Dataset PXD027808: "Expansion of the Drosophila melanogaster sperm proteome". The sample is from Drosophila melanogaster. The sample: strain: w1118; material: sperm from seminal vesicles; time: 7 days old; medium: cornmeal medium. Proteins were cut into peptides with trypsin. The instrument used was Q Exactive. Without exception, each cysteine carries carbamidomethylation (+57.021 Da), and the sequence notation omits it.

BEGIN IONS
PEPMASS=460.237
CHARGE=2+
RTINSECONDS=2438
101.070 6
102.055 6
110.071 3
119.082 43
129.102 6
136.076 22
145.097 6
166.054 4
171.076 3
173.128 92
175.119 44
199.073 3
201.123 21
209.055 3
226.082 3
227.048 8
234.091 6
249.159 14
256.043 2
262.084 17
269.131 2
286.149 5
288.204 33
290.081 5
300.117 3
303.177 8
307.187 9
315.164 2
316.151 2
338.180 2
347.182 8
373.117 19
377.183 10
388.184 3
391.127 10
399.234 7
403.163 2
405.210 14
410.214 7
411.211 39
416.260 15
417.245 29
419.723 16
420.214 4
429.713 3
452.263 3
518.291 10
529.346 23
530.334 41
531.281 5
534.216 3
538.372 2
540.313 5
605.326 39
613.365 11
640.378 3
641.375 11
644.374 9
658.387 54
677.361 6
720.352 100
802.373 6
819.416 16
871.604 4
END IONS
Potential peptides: {"TCELLQR": "confident"}
Mods: only the fixed ones
Chemical formula: C37H66N12O13S
Monoisotopic mass: 918.4593 Da
Intensity explained: 25%
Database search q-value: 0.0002
From protein: Dynein-1, subspecies f (Dhc98D, Q9VAV5)
Stretches of unproven order: T1-C2
Assignments: y1 = 175.12, y2 = 303.18, y3 = 416.26, y4 = 529.35, y5 = 658.39, b2 = 262.08, b3 = 391.13, y2-NH3 = 286.15, y3-NH3 = 399.23, y5-H2O = 640.38, b3-H2O = 373.12, a2 = 234.09, internal CEL = 403.16, immonium Q = 101.07, immonium E = 102.06
Probable co-eluting peptide: SLDSITER/2 at m/z 460.74, with b2 = 201.12, b3 = 316.15, y3 = 405.21, y4 = 518.29, y5 = 605.33, y6 = 720.35